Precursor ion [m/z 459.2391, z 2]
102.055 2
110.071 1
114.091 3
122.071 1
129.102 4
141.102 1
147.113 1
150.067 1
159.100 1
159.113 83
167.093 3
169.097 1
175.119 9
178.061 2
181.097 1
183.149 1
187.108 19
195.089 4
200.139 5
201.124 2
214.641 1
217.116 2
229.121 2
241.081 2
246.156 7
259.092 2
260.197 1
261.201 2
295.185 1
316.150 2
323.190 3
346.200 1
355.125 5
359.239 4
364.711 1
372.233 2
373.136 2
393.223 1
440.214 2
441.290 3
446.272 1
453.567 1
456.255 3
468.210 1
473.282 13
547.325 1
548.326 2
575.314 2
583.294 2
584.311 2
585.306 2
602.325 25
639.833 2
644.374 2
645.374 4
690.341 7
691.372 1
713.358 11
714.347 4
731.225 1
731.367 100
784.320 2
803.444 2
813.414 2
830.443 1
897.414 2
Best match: SVEENLAR
Estimated probability: 0.99
Lower-ranked matches: -
Modifications: none
Theoretical neutral mass: 916.4614 Da
Protein match: Glutamine--tRNA ligase (glnS, B2UNE7)
Species: Akkermansia muciniphila
Precursor neutral mass: 916.464 Da
Order taken from the database: none
Explained peaks: 102.055 immonium E, 159.113 a2, 169.097 b2-H2O, 175.119 y1, 187.108 b2, 241.081 EE-H2O internal, 246.156 y2, 259.092 EE internal, 316.150 b3, 355.125 EEN-H2O internal, 359.239 y3, 373.136 EEN internal, 456.255 y4-NH3, 473.282 y4, 584.311 y5-H2O, 602.325 y5, 713.358 y6-H2O, 714.347 y6-NH3, 731.367 y6, 813.414 y7-NH3, 830.443 y7

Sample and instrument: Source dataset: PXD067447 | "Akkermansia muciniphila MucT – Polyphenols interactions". The sample originates from Akkermansia muciniphila ATCC BAA-835. Recorded for this sample: strain: MucT (ATCC BAA-835); material: cells; medium: basal medium; treatment: vehicle control; time: 21 h. Cleavage enzyme: trypsin. The peptide ions were fragmented by HCD; the mass spectrometer was Orbitrap Exploris 480.